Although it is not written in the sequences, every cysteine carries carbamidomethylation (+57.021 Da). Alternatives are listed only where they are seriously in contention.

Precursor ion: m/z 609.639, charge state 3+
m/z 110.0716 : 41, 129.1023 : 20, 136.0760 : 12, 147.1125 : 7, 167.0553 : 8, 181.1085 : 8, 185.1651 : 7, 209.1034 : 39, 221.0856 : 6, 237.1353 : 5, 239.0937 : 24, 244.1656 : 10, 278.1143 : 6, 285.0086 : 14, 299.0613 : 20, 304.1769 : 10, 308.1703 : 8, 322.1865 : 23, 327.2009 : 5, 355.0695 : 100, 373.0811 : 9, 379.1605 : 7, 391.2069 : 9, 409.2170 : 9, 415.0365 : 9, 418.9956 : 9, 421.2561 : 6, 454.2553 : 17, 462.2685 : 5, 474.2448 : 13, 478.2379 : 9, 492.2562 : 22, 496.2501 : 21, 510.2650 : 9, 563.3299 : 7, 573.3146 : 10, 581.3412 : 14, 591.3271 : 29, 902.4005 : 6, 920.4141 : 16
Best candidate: EKFREDDPSAHLASPK
Estimated confidence: 0.60
Ion assignments: {"immonium H": 110.0716, "y1-H2O+": 129.1023, "y1+": 147.1125, "y2+": 244.1656, "y9++": 454.2553, "b7-H2O+": 902.4005, "b7+": 920.4141}

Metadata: The peptides come from proteins digested with trypsin. Mass spectrometer: Q Exactive HF. Fragmentation method: HCD.